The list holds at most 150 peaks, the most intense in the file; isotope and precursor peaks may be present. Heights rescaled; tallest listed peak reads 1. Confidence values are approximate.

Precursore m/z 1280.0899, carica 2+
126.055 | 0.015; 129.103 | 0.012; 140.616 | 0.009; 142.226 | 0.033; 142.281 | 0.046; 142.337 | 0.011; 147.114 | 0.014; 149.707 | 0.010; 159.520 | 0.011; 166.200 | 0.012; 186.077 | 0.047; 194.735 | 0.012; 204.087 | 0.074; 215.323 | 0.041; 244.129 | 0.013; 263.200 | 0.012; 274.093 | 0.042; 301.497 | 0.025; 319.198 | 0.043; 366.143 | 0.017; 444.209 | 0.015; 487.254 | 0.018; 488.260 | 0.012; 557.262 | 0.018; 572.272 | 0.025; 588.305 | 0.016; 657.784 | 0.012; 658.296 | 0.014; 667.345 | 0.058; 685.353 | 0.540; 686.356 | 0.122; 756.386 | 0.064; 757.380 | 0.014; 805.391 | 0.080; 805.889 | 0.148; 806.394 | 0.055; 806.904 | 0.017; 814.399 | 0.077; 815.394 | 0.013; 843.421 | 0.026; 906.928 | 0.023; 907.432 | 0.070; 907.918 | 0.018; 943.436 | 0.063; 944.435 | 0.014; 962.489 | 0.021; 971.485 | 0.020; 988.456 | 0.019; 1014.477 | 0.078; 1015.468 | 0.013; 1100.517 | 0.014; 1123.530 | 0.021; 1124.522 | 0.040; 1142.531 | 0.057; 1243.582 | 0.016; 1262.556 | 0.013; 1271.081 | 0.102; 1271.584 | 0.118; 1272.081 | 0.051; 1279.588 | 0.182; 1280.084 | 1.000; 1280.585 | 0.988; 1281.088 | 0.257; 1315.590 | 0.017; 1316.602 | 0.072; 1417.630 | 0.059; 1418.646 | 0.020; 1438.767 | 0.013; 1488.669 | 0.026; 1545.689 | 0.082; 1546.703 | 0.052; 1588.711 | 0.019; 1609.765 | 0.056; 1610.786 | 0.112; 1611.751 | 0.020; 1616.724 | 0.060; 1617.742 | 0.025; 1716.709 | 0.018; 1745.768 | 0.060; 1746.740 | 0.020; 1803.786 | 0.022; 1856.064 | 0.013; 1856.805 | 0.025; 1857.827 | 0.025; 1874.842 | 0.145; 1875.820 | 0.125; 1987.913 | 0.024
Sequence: KDEAQLEEAGATSEEQSAPGPDATK (0.99)
PTMs: none; Chemical formula: C104H167N29O46; Theoretical neutral mass: 2558.1620 Da; Precursor error: +1.3 ppm; Cleavages seen: 18 of 24; From protein: Ankyrin repeat and MYND domain-containing protein 2 (ANKMY2, Q5ZMD2); Residues: 384-408; Observed mass: 2558.165 Da
Marked peaks: 147.114 is y1+; 319.198 is y3+; 588.305 is y6+; 756.386 is y8+; 843.421 is y9+; 971.485 is y10+; 1100.517 is y11+; 1316.602 is y13+; 1417.630 is y14+; 1488.669 is y15+; 1545.689 is y16+; 1616.724 is y17+; 1745.768 is y18+; 1987.913 is y20+; 244.129 is b2+; 444.209 is b4+; 572.272 is b5+; 685.353 is b6+; 814.399 is b7+; 943.436 is b8+; 1014.477 is b9+; 1142.531 is b11+; 1243.582 is b12+; 1588.711 is b15+; 1803.786 is b17+; 1874.842 is b18+; 129.103 is y1-H2O+; 667.345 is b6-H2O+; 1124.522 is b11-H2O+; 1856.805 is b18-H2O+; 1271.081 is prec-H2O++; 1280.084 is prec++; 686.356 is b6+ iso1; 944.435 is b8+ iso1; 1271.584 is prec-H2O++ iso1; 1272.081 is prec-H2O++ iso2; 1280.585 is prec++ iso1; 1281.088 is prec++ iso2; 1546.703 is y16+ iso1

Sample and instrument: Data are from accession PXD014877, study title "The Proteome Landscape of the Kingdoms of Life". The sample: organism: Gallus gallus; fraction: high-pH fraction 7. The peptides come from proteins digested with trypsin. Instrument used: Q Exactive. Fragmentation used: HCD.